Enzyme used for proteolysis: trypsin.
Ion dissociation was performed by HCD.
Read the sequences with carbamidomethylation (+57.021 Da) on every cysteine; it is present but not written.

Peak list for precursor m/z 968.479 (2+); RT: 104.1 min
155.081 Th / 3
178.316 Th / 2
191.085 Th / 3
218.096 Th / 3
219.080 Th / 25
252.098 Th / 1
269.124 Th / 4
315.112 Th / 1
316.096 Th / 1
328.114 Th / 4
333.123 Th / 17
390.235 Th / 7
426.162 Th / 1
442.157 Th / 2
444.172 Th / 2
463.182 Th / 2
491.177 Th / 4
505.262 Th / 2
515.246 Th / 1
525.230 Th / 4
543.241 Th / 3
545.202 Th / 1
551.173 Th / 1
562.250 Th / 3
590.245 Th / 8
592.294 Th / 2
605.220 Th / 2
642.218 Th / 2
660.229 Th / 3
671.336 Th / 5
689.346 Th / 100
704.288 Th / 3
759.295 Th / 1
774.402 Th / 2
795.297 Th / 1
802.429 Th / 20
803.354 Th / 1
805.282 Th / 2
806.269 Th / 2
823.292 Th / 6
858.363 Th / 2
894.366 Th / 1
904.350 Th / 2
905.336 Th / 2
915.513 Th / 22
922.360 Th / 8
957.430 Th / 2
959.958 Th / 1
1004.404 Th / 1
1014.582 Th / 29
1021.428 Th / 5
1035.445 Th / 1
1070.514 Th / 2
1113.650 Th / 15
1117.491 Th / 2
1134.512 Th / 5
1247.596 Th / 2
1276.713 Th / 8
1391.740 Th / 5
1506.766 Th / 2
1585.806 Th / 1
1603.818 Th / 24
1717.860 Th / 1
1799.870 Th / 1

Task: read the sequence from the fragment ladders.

The precursor m/z of 968.479 at charge 2+ translates to a neutral mass of 1934.943 Da.

We read the y series from the C-terminus, starting from water plus a proton (19.018):
y? 390.235: +371.217 = residues not identified by this step
y? 505.262: +115.027 = D
y? 592.294: +87.032 = S
y? 689.346: +97.052 = P
y? 802.429: +113.083 = L/I
y? 915.513: +113.084 = L/I
y? 1014.582: +99.069 = V
y? 1113.650: +99.068 = V
y? 1276.713: +163.063 = Y
y? 1391.740: +115.027 = D
y? 1506.766: +115.026 = D
y? 1603.818: +97.052 = P
y? 1717.860: +114.042 = N
Last y -> MH+ (whole peptide): 218.09 = possibly A + F, or A + M(+15.99), or M + S (order not shown)

b-ion series, N-terminus onward, starting at 1.007 (a proton):
b2 219.080: +218.073 = possibly A + M(+15.99), or M + S (order not shown)
b3 333.123: +114.043 = N
b5 545.202: +212.079 = possibly D + P (order not shown)
b6 660.229: +115.027 = D
b7 823.292: +163.063 = Y
b8 922.360: +99.068 = V
b9 1021.428: +99.068 = V
b10 1134.512: +113.084 = L/I
b11 1247.596: +113.084 = L/I

These singly charged ions give only part of the sequence: [gap 218.073]NPDDYVVLLPSD[gap 371.217]. L stands for leucine or isoleucine, which have the same mass.

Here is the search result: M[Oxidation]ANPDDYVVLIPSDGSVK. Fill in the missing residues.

218.073 = M[Oxidation]A (calculated 218.073)
371.217 = GSVK (calculated 371.217)
Total: 1934.930 Da calculated, 1934.943 Da from the precursor.

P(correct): 90%
Ions assigned: 155.08 b(2)-CH4SO, 191.09 a(2), 219.08 b(2), 269.12 b(3)-CH4SO, 315.11 b(3)-H2O, 316.10 b(3)-NH3, 328.11 internal PDD, 333.12 b(3), 390.24 y(4), 442.16 internal NPDD, 444.17 internal PSDGS, 491.18 internal PDDY, 505.26 y(5), 543.24 internal PSDGSV, 545.20 b(5), 590.25 internal PDDYV, 592.29 y(6), 642.22 b(6)-H2O, 660.23 b(6), 671.34 y(7)-H2O, 689.35 y(7), 759.30 b(7)-CH4SO, 795.30 a(7), 802.43 y(8), 805.28 b(7)-H2O, 806.27 b(7)-NH3, 823.29 b(7), 858.36 b(8)-CH4SO, 894.37 a(8), 904.35 b(8)-H2O, 905.34 b(8)-NH3, 915.51 y(9), 922.36 b(8), 957.43 b(9)-CH4SO, 959.96 precursor-NH3^2, 1004.40 b(9)-NH3, 1014.58 y(10), 1021.43 b(9), 1070.51 b(10)-CH4SO, 1113.65 y(11), 1117.49 b(10)-NH3, 1134.51 b(10), 1247.60 b(11), 1276.71 y(12), 1391.74 y(13), 1506.77 y(14), 1585.81 y(15)-H2O, 1603.82 y(15), 1717.86 y(16)